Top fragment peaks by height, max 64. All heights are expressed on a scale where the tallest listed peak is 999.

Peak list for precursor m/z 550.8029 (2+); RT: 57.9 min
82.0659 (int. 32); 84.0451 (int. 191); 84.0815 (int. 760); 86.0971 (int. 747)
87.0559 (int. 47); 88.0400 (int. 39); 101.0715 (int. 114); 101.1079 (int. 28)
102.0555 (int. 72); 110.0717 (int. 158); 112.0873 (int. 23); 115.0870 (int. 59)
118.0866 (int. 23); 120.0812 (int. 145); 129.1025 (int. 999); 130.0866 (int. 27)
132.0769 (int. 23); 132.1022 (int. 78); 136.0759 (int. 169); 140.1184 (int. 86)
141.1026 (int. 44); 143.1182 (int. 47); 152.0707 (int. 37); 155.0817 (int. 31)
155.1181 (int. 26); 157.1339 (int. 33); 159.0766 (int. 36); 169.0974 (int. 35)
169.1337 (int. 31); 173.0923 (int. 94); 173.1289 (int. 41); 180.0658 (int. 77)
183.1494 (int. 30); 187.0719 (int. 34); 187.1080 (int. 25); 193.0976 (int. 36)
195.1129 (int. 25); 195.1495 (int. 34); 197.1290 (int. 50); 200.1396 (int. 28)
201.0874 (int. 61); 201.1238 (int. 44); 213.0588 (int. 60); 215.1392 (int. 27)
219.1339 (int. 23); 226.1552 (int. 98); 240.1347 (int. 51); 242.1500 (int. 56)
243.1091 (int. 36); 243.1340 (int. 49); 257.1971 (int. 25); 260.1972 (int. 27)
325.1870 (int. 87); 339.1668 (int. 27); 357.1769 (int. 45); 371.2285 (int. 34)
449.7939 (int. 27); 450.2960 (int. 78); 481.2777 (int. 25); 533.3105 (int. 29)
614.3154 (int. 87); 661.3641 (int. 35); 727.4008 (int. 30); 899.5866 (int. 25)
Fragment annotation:
* 132.1022 = y1 +L
* 371.2285 = b3 +KEI
* 614.3154 = b5 +QD
* 727.4008 = b6 +I
* 242.1500 = y2-H2O
* 243.1340 = y2-NH3
* 357.1769 = y3-NH3
* 240.1347 = b2-H2O
* 481.2777 = b4-H2O
* 101.1079 = a1
* 84.0451 = imm(E-H2O)
* 84.0815 = imm(K-NH3)
* 86.0971 = imm(L/I)
* 87.0559 = imm(N)
* 88.0400 = imm(D)
* 101.0715 = imm(Q)
* 102.0555 = imm(E)
Call: KEIQDINQL
Confidence in the match: almost certain
Mods: none
Molecular formula: C47H81N13O17
Monoisotopic mass: 1099.5873 Da
Error: +3.5 ppm
Matched intensity: 43%
Bonds covered: 4 of 8
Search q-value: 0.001
From protein: snRNA-activating protein complex subunit 4 (SNAPC4, Q5SXM2)
Location: 240-248

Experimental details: This one is from Homo sapiens. The study examines how knocking out single genes of the HLA class I antigen processing and presentation machinery (B2M, TAP1, TAP2, TAPBP, IRF2, PDIA3, ERAP1, GANAB, SPPL3, CANX, CALR) in isogenic HAP1 cells changes the presented immunopeptidome compared with wild type cells. Three biological replicates per clone were immunoprecipitated for HLA-I peptides and measured by DDA and DIA, alongside shotgun proteomics. Sample details: strain: HAP1; material: cultured cells; extract: HLA class I immunopeptides (W6/32 immunoprecipitation). Prep note: protease digestion skipped. The mass spectrometer used was Q Exactive HF, with HCD as the fragmentation method.